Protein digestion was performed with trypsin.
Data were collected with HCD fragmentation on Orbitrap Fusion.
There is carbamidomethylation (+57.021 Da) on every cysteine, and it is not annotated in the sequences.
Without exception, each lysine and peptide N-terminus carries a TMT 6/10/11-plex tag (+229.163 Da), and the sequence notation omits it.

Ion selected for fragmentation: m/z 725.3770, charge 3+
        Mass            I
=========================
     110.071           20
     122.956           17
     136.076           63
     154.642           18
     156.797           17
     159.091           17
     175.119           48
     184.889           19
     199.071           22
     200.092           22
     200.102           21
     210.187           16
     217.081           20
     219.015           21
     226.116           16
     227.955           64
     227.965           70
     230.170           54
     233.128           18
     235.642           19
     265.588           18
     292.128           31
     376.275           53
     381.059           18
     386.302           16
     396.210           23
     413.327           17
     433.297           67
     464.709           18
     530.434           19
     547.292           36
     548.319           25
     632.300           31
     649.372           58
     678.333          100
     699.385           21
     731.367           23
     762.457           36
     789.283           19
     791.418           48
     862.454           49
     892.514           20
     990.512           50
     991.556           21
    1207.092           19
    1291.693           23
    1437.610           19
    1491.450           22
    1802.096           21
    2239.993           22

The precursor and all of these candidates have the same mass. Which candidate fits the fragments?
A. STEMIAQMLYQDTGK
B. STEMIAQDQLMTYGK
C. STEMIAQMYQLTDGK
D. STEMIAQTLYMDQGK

C fits best.

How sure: 99%
Marked peaks:
136.076: imm. Y
230.170: tag ion
376.275: y1
433.297: y2
547.292: b3
548.319: y3
649.372: y4
678.333: b4
762.457: y5
791.418: b5
862.454: b6
990.512: b7